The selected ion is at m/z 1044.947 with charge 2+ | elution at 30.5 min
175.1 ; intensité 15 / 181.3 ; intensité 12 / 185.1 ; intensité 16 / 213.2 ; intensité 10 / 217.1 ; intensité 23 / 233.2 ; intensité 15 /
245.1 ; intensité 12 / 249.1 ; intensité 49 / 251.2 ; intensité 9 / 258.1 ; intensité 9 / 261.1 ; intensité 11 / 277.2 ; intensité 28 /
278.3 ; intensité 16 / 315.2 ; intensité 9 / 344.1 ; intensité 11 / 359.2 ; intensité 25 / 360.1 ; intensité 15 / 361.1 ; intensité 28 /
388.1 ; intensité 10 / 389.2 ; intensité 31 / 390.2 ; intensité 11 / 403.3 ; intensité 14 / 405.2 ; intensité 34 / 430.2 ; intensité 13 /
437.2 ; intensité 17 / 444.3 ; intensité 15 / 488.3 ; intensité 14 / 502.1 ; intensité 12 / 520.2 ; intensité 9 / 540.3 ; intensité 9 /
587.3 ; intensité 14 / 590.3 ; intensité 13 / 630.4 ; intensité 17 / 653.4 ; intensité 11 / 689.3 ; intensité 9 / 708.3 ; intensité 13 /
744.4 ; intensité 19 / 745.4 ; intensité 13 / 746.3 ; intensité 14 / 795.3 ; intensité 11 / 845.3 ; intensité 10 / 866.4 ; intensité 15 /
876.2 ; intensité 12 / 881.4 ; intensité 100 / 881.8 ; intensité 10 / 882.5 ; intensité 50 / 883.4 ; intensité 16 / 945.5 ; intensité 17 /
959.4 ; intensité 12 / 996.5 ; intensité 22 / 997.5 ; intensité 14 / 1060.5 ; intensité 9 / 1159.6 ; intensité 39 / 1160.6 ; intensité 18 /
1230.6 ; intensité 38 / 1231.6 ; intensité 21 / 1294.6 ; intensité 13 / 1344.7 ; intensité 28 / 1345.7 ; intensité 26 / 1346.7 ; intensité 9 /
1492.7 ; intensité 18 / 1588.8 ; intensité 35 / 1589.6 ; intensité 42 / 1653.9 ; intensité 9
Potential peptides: {"LYC[Carbamidomethyl]PFNAYDHNWM[Oxidation]WR": "90%"}
Molecular formula: C97H125N25O24S2; Calculated mass: 2087.8771 Da; Matched intensity: 18%; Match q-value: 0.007; Source protein: Uncharacterized protein (CHLRE_09g406600v5, A8J7S1)
Fragment assignments: [(175.1, "y1+"), (249.1, "a2+"), (277.2, "b2+"), (344.1, "y2-NH3+"), (361.1, "y2+"), (437.2, "b3+"), (653.4, "a5+"), (795.3, "b6+"), (866.4, "b7+"), (945.5, "y6+"), (1060.5, "y7+"), (1294.6, "y9+")]

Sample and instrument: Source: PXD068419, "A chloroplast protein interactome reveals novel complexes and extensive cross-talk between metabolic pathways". Source organism: Chlamydomonas reinhardtii. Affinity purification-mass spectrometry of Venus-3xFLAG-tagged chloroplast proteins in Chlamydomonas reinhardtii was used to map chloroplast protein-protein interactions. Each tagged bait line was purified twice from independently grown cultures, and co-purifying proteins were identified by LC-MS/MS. Conditions of this sample: material: cells; genotype: expressing Venus-3xFLAG-tagged chloroplast protein; treatment: anti-FLAG affinity purification; medium: TP medium, air bubbling, 150 umol photons m-2 s-1 light; extract: FLAG pull-down eluate, in-gel tryptic digest. Digestion protease: trypsin. Recorded on Orbitrap Fusion Lumos. MS2 resolution: low (0.5 m/z tolerance).